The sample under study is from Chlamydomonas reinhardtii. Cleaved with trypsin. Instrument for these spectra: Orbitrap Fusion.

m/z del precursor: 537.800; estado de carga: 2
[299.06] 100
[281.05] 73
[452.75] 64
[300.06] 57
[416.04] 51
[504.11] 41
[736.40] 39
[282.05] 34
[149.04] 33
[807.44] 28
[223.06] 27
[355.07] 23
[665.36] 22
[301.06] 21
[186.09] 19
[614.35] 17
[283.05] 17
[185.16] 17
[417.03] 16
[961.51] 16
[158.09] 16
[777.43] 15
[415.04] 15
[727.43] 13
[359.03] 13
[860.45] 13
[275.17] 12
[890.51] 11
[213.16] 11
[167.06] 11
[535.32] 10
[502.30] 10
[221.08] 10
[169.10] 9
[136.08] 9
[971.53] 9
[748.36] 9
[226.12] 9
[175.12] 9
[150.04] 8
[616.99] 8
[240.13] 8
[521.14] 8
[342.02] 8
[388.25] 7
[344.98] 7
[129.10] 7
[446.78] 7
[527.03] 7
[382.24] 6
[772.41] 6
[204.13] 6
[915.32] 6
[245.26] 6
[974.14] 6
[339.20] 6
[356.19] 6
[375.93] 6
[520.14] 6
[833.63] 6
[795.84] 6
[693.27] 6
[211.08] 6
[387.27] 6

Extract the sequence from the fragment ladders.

Precursor (2+) at m/z 537.800: neutral mass 1073.585 Da.

y-ion series, C-terminus onward, starting at 19.018 (water plus a proton):
y1 175.12: +156.10 = R
y3 387.27: +212.15 = perhaps L/I + V (order unknown)
y4 502.30: +115.03 = D
y5 665.36: +163.06 = Y
y6 736.40: +71.04 = A
y7 807.44: +71.04 = A
y9 961.51: +154.07 = perhaps G + P (order unknown)
The whole peptide (MH+) lies 113.08 above the last y ion, matching L/I

That gives L<gap 154.07>AAYD<gap 212.15>R; these steps do not settle the rest. I and L are not distinguished.

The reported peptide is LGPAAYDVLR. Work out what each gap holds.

Gap 154.07 -> GP (154.074)
Gap 212.15 -> VL (212.152)
Total: 1073.587 Da calculated, 1073.585 Da from the precursor.

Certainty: 99%
Assigned peaks: y1 = 175.12, y3 = 387.27, y4 = 502.30, y5 = 665.36, y6 = 736.40, y7 = 807.44, y8++ = 452.75, y9 = 961.51, b4 = 339.20, y1-NH3 = 158.09, internal-GPA = 226.12, internal-PAA = 240.13, imm. Y = 136.08